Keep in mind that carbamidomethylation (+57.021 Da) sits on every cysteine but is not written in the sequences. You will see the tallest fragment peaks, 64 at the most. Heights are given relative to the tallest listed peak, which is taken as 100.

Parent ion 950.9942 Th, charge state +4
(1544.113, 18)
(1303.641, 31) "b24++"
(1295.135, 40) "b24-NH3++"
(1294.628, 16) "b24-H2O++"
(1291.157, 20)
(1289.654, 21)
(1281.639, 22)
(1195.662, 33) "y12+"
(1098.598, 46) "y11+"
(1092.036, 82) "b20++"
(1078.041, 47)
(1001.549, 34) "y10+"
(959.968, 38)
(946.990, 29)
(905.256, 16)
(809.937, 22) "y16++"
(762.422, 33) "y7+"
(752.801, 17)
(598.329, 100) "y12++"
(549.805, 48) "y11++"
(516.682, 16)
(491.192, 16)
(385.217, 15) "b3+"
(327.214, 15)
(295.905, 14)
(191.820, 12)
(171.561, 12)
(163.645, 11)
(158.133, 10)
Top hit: RLDEEQAPAPQAERQPTPPAPPQTPPPAAPPQAPPR, probability 60%
Neutral mass: 3799.948 Da

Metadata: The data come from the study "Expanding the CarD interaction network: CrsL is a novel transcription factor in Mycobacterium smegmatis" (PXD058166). The sample was prepared from Mycolicibacterium smegmatis. Protein digestion was performed with trypsin. MS2 spectra: HCD, acquired on Orbitrap Fusion Lumos.